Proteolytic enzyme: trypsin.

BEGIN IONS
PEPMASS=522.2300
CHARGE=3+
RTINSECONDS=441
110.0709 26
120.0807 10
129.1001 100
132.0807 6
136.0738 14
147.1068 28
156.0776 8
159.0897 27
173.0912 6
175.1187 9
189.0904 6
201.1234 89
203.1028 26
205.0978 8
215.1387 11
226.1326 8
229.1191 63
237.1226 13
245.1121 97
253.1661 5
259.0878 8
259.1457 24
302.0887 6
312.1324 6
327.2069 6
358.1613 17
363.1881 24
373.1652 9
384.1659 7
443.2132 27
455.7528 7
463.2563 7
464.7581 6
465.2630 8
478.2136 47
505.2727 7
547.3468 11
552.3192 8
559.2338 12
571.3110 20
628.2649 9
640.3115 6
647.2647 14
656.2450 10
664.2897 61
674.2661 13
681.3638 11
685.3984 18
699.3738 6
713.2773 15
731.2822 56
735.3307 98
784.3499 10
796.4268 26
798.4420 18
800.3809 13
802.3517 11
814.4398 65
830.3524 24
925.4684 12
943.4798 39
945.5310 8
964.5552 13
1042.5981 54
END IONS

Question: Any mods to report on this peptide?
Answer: No, none.

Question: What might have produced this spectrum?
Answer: KEDEGDGVAWDSEK
Confidence in the match: 99%
Next best: none found

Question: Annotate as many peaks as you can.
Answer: 363.19 is y(3), 478.21 is y(4), 664.29 is y(5), 735.33 is y(6), 373.17 is b(3), 559.23 is b(5), 674.27 is b(6), 731.28 is b(7), 830.35 is b(8), 173.09 is y(3)-H2O 2+, 647.26 is y(5)-NH3, 656.25 is b(6)-H2O, 713.28 is b(7)-H2O, 802.35 is a(8), 159.09 is W immonium

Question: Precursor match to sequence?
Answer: The mass error is -0.5 ppm, as the calculated m/z is 522.2302.

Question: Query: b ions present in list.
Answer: b3, b5, b6, b7 and b8.

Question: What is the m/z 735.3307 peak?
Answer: The peak at m/z 735.3307 comes from y(6), that is, the last 6 residues (AWDSEK), charge 1+.